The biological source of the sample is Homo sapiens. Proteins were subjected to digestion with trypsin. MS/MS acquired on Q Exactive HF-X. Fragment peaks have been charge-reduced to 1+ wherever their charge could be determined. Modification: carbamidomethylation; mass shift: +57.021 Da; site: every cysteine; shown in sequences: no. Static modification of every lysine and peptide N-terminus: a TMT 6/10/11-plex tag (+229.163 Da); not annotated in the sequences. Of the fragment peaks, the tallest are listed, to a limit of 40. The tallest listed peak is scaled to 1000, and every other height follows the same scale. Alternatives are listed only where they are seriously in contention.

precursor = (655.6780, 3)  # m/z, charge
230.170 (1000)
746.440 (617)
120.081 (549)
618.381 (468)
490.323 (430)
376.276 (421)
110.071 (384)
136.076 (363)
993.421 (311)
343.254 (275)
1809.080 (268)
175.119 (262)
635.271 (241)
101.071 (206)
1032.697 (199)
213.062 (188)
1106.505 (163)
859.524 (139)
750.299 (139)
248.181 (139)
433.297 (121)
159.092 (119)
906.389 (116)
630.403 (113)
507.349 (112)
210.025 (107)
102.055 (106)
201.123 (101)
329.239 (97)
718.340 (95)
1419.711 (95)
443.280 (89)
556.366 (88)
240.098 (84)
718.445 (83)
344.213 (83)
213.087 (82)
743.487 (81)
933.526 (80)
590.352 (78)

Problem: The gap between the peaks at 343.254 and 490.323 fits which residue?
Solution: With a residue mass of 147.068, phenylalanine (F) matches the gap of 147.069.

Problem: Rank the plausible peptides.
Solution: LFQQILSGVDYCHR, probability 99%

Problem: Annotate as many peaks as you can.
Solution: 230.17 [cleaved tag], 746.44 [b4], 120.08 [imm F], 618.38 [b3], 490.32 [b2], 110.07 [imm H], 136.08 [imm Y], 993.42 [y8], 343.25 [b1], 175.12 [y1], 635.27 [y4], 101.07 [imm Q], 1106.51 [y9], 859.52 [b5], 750.30 [y5], 906.39 [y7], 201.12 [int LS], 718.45 [a4]

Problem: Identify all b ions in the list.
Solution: b1, b2, b3, b4 and b5.